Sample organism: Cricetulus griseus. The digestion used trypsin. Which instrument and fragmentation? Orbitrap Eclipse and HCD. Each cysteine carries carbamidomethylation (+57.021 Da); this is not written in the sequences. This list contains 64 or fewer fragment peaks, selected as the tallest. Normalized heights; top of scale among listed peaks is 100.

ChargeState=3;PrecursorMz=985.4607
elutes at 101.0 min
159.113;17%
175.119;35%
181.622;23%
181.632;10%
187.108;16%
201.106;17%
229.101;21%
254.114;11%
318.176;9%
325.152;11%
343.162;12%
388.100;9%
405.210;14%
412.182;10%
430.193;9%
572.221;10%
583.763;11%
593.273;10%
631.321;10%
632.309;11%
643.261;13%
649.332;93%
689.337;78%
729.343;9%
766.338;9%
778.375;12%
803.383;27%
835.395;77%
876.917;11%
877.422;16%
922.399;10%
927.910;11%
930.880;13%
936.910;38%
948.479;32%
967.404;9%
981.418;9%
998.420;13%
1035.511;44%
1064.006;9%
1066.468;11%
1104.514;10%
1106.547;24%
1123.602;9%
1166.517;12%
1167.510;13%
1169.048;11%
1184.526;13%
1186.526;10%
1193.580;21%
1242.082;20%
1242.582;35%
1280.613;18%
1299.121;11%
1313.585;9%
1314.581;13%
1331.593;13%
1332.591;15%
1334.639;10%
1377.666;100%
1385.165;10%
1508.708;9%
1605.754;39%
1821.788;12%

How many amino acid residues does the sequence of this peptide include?
Residue count: 29.

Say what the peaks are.
159.113  a2
187.108  b2
201.106  internal PM-CO
229.101  internal PM
318.176  y3
343.162  internal PSSA
405.210  y4
430.193  internal PSSAS
631.321  y6-H2O
632.309  y6-NH3
649.332  y6
689.337  y14²⁺
766.338  b8
778.375  y7
803.383  y16²⁺
835.395  y8
876.917  y17²⁺
877.422  y17²⁺ isotope
948.479  y9
1035.511  y10
1106.547  y11
1184.526  b12-H2O
1193.580  y12
1280.613  y13
1331.593  b13-H2O
1332.591  b13-H2O isotope
1377.666  y14
1508.708  y15
1605.754  y16

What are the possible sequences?
SVFGSSNSSFTTFPMPSSASLGEPFSGNK
P(correct): 99%
Alternatives: -